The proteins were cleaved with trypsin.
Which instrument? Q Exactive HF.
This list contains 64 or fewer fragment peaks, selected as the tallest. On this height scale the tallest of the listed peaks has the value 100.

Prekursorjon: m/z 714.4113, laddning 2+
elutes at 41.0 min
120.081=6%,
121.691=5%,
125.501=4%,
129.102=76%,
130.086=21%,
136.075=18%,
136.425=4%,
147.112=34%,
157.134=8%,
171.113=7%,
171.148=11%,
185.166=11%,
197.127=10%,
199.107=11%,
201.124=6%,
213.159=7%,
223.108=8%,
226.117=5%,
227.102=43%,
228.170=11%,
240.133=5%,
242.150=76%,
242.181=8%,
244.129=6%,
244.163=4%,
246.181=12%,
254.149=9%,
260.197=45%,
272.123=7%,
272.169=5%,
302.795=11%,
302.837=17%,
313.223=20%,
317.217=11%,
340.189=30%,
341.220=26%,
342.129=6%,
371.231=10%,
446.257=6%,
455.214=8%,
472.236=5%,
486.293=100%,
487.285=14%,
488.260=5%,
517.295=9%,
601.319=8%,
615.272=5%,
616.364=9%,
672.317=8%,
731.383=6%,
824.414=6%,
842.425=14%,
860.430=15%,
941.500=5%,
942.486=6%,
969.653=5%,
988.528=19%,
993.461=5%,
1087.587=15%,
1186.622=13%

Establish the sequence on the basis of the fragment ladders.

The neutral mass calculated from the precursor m/z 714.4113 and charge 2+ is 1426.808 Da.

y series, read from the C-terminus, starting from water plus a proton (19.018):
y1 147.112: +128.094 = K
y2 246.181: +99.069 = V
y3 317.217: +71.036 = A
y4 446.257: +129.040 = E
y5 517.295: +71.038 = A
y6 616.364: +99.069 = V
y7 731.383: +115.019 = D
y8 860.430: +129.047 = E
y9 988.528: +128.098 = K
y10 1087.587: +99.059 = V
Subtracting the last y ion from MH+: 340.23 = a gap, not read here

From the N-terminus, the b series, with one proton (1.007) as its origin:
b? 242.150: +241.143 = possibly L/I + Q (order not shown)
b? 341.220: +99.070 = V

Result: [241.143 Da]VVKEDVAEAVK, incomplete where a mass is shown.

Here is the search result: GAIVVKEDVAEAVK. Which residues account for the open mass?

- GAI: calculated 241.143, observed 241.143
The peptide's calculated mass is 1426.803 Da.

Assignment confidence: 99%
Fragment assignments: 242.150 [b3], 129.102 [y1-18], 147.112 [y1], 341.220 [b4], 130.086 [y1-17], 988.528 [y9], 1087.587 [y10], 860.430 [y8], 842.425 [y8-18], 246.181 [y2], 228.170 [y2-18], 317.217 [y3], 517.295 [y5], 616.364 [y6], 272.123 [int(AEA)], 446.257 [y4], 731.383 [y7], 472.236 [int(VKED)]
Likely interfering peptide: KIASANEIDPELK (2+, m/z 714.39): 260.197 [y2], 313.223 [b3], 486.293 [y4], 601.319 [y5], 942.486 [b9]